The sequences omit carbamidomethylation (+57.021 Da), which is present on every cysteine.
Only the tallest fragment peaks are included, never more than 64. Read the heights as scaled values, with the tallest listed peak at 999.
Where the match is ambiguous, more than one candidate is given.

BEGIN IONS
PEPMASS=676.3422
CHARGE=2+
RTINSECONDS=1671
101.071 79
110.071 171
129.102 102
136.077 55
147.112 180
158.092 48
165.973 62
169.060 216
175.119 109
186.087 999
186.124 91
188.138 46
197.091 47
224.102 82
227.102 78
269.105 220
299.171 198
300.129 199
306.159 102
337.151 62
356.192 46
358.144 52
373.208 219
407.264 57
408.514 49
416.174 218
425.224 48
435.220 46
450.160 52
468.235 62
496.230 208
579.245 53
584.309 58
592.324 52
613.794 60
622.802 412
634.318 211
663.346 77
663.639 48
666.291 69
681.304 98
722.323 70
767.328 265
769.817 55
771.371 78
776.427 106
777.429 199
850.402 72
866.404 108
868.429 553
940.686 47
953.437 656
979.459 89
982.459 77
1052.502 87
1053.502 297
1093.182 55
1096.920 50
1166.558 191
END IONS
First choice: GQIGQPHGGFPEK
ID confidence: confident, 99%
Chemical formula: C60H90N18O18
Bond coverage: 8 of 12
Peak labels: y1 +K = 147.11, y3 +PE = 373.21, y6 +GGF = 634.32, y7 +H = 771.37, y8 +P = 868.43, y10 +GQ = 1053.50, b2 +GQ = 186.09, b3 +I = 299.17, b4 +G = 356.19, y1-H2O = 129.10, b2-NH3 = 169.06, a2 = 158.09, int. PHGGF = 496.23, immonium Q = 101.07, immonium H = 110.07

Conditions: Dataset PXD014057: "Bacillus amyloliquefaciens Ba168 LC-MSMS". Sample origin: Bacillus amyloliquefaciens. Cleavage enzyme: trypsin. Run on Q Exactive.